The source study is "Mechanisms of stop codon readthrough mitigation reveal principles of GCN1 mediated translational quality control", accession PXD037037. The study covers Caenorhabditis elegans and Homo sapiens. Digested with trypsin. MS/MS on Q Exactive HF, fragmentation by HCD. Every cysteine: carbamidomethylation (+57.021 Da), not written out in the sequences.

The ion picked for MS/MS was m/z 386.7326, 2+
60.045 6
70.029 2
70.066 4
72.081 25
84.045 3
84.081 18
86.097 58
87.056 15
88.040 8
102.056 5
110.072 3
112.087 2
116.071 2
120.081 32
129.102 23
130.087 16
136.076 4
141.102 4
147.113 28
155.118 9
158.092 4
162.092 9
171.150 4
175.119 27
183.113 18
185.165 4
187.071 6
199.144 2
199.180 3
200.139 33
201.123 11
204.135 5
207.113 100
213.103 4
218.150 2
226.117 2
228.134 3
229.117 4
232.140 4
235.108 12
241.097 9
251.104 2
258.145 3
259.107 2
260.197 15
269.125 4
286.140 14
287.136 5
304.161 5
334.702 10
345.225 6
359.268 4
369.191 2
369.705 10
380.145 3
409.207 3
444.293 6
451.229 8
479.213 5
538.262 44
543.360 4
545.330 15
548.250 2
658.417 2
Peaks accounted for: 72.081 is immonium V, 84.045 is immonium E-H2O, 84.081 is immonium K-NH3, 86.097 is immonium L/I, 87.056 is a1, 102.056 is immonium E, 129.102 is y1-H2O, 130.087 is y1-NH3, 147.113 is y1, 200.139 is a2, 228.134 is b2, 260.197 is y2, 286.140 is int(GEV), 359.268 is y3, 545.330 is y5, 658.417 is y6
Potential peptides:
* NLGEVLK | 0.95
Calculated monoisotopic mass: 771.4491 Da; Matched intensity: 39%; Bond coverage: 5 of 6; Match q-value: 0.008; Protein: RutC family protein C23G10.2 (C23G10.2, Q10121); Neutral mass: 771.451 Da; Stretches of unproven order: G3-E4